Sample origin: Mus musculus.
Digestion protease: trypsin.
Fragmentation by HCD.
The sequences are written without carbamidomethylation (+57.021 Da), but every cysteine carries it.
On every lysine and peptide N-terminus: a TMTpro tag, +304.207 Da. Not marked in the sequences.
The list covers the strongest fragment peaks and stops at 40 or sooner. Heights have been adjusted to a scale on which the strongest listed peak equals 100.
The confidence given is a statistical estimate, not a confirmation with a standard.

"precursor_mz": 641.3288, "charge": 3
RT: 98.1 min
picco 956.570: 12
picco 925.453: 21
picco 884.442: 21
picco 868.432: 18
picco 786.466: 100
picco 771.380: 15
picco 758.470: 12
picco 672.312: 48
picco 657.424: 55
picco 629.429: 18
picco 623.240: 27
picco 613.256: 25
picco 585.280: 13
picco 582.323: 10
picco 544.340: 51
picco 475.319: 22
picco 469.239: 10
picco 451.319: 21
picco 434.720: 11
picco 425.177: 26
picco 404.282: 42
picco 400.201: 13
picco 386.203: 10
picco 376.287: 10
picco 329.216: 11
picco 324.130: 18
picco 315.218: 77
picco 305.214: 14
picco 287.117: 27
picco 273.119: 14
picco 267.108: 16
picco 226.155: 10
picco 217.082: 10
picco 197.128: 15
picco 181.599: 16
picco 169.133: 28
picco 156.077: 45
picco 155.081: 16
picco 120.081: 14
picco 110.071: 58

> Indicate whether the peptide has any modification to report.
Yes, the peptide carries phosphorylation on S3.

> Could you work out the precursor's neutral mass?
1920.965 Da, the result of (m/z minus 1.00728) times 3.

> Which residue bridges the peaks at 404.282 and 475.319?
The observed gap, 71.037, agrees with the residue mass of alanine (A), 71.037.

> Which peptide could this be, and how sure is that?
VAS(+79.97)IEIGPVSGQIMH, probability 99%

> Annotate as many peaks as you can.
  156.08 y1 +H
  287.12 y2 +M
  400.20 y3 +I
  585.28 y5 +GQ
  672.31 y6 +S
  771.38 y7 +V
  868.43 y8 +P
  434.72 y8++
  925.45 y9 +G
  404.28 b1 +V
  475.32 b2 +A
  884.44 b5 +S(+79.97)IE
  544.34 b3-H3PO4
  657.42 b4-H3PO4
  786.47 b5-H3PO4
  956.57 b7-H3PO4
  376.29 a1
  155.08 int. GP
  169.13 int. PV-CO
  197.13 int. PV
  273.12 int. SGQ
  386.20 int. SGQI
  469.24 int. PVSGQ
  582.32 int. PVSGQI
  110.07 immonium H
  305.21 intact tag

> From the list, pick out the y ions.
y1, y2, y3, y5, y6, y7, y8 and y9.

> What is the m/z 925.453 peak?
m/z 925.453: y9, the last 9 residues (GPVSGQIMH), charge 1+.

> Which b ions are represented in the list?
b1, b2 and b5.